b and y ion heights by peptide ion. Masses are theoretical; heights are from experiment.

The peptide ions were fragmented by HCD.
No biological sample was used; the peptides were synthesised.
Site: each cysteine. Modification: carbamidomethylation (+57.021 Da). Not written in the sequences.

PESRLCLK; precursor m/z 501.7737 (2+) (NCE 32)
147.113 100 y1
227.103 33 b2
260.197 19 y2
372.179 76 b6²⁺
388.726 71 y6²⁺
420.228 10 y3
428.721 20 b7²⁺
453.247 10 y7²⁺
470.236 21 b4
533.312 8 y4
583.320 15 b5
743.350 43 b6
776.445 73 y6
856.435 55 b7
905.487 74 y7

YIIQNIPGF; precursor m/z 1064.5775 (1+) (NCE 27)
277.155 24 b2
320.160 32 y3
390.239 13 b3
433.245 8 y4
518.297 16 b4
632.340 91 b5
745.424 100 b6
842.477 3 b7

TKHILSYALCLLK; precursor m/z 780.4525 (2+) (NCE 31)
147.113 12 y1
230.150 22 b2
260.197 13 y2
367.209 23 b3
373.281 8 y3
457.758 1 b8²⁺
480.293 32 b4
514.300 3 b9²⁺
533.312 17 y4
593.377 16 b5
594.316 9 b10²⁺
646.396 10 y5
650.858 8 b11²⁺
665.881 100 y11²⁺
680.409 5 b6
707.400 3 b12²⁺
717.433 12 y6
729.929 6 y12²⁺
843.472 3 b7
880.496 15 y7
914.509 5 b8
967.528 45 y8
1027.594 6 b9
1080.612 92 y9
1187.624 4 b10
1193.696 48 y10
1300.708 5 b11
1330.755 16 y11
1413.792 4 b12

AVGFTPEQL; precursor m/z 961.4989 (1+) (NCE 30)
132.102 1 y1
171.113 6 b2
228.134 11 b3
260.160 36 y2
375.203 3 b4
389.203 5 y3
476.250 11 b5
486.256 100 y4
573.303 3 b6
587.304 19 y5
702.346 2 b7
830.404 2 b8

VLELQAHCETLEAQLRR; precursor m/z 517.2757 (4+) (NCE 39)
175.119 54 y1
213.160 26 b2
215.138 67 y5³⁺
322.204 30 y5²⁺
331.220 4 y2
342.202 3 b3
386.725 5 y6²⁺
443.267 8 y7²⁺
471.574 32 y11³⁺
493.791 18 y8²⁺
495.253 9 y12³⁺
558.312 23 y9²⁺
572.363 3 y4
575.634 11 y14³⁺
638.327 100 y10²⁺
643.400 11 y5
706.857 95 y11²⁺
742.375 94 y12²⁺
772.442 4 y6
806.405 40 y13²⁺
811.896 3 b14²⁺
862.947 30 y14²⁺
885.526 3 y7
927.468 10 y15²⁺
986.574 6 y8
1275.647 4 y10

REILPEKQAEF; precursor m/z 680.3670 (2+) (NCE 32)
166.086 13 y1
286.151 5 b2
295.129 2 y2
366.166 2 y3
399.235 13 b3
433.758 2 b7²⁺
494.225 3 y4
497.788 32 b8²⁺
512.319 100 b4
533.306 34 b9²⁺
597.828 17 b10²⁺
609.372 3 b5
622.320 6 y5
738.414 62 b6
848.415 7 y7
866.509 46 b7
961.499 1 y8
994.568 9 b8
1065.605 4 b9

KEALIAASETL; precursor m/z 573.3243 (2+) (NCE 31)
132.102 49 y1
233.150 100 y2
258.145 14 b2
313.697 8 b6²⁺
329.182 10 b3
442.266 20 b4
507.777 7 b10²⁺
555.350 51 b5
626.387 39 b6
697.424 52 b7
784.456 19 b8
913.499 59 b9
1014.547 13 b10

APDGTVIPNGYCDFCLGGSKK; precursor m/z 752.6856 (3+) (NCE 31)
147.113 20 y1
169.097 19 b2
275.208 9 y2
284.124 16 b3
341.146 6 b4
362.240 2 y3
375.202 2 y7²⁺
419.261 9 y4
442.193 9 b5
448.737 9 y8²⁺
476.283 45 y5
506.250 6 y9²⁺
541.262 34 b6
586.265 20 y10²⁺
589.367 26 y6
654.346 43 b7
667.797 7 y11²⁺
696.308 19 y12²⁺
749.397 33 y7
751.398 4 b8
801.856 100 y14²⁺
858.398 21 y15²⁺
865.441 4 b9
896.466 36 y8
907.932 4 y16²⁺
922.463 13 b10
986.966 3 y18²⁺
1011.493 39 y9
1085.526 7 b11
1171.523 43 y10
1334.587 7 y11
1391.608 12 y12
1505.651 5 y13
1602.704 22 y14

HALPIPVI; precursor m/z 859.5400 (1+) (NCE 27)
209.103 38 b2
322.187 59 b3
328.223 79 y3
419.240 19 b4
532.324 100 b5
538.360 51 y5
651.444 21 y6
728.445 26 b7

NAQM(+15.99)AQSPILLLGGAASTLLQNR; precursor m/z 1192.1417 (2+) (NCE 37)
175.119 36 y1
289.162 15 y2
314.146 52 b3
417.220 29 y3
461.181 16 b4
530.305 24 y4
532.218 16 b5
643.389 21 y5
831.468 16 y7
902.505 37 y8
1030.564 29 y10
1087.585 100 y11
1200.670 76 y12
1313.754 49 y13
1426.838 48 y14
1636.974 91 y16
1724.006 26 y17
1923.102 21 y19

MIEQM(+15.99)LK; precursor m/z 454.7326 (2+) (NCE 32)
147.113 8 y1
245.132 19 b2
260.197 8 y2
374.174 1 b3
407.232 17 y3
535.291 16 y4
664.333 100 y5
777.417 35 y6

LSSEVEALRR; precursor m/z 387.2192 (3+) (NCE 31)
175.119 23 y1
201.123 10 b2
258.174 10 y4²⁺
322.696 3 y5²⁺
372.230 24 y6²⁺
436.751 8 y7²⁺
480.267 48 y8²⁺
515.341 4 y4
523.783 100 y9²⁺
644.384 6 y5
743.452 3 y6

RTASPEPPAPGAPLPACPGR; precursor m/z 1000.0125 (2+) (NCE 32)
175.119 6 y1
329.193 14 y3
416.225 8 b4
489.224 3 y4
642.321 100 b6
657.314 7 y6
679.356 17 y14²⁺
739.373 2 b7
867.451 8 y8
907.463 13 b9
938.488 3 y9
1061.537 3 b11
1092.562 12 y11
1132.575 8 b12
1163.599 3 y12
1260.652 4 y13
1342.711 16 b14
1357.704 85 y14
1510.801 5 b16
1583.800 6 y16
1670.832 8 y17
1741.869 3 y18
1824.906 3 b19
1842.917 5 y19

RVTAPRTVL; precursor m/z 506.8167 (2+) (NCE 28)
132.102 19 y1
231.170 17 y2
256.177 10 b2
341.211 97 b6²⁺
357.224 7 b3
391.735 48 b7²⁺
428.262 45 b4
441.269 100 b8²⁺
585.372 20 y5
656.409 18 y6
757.457 67 y7
856.525 89 y8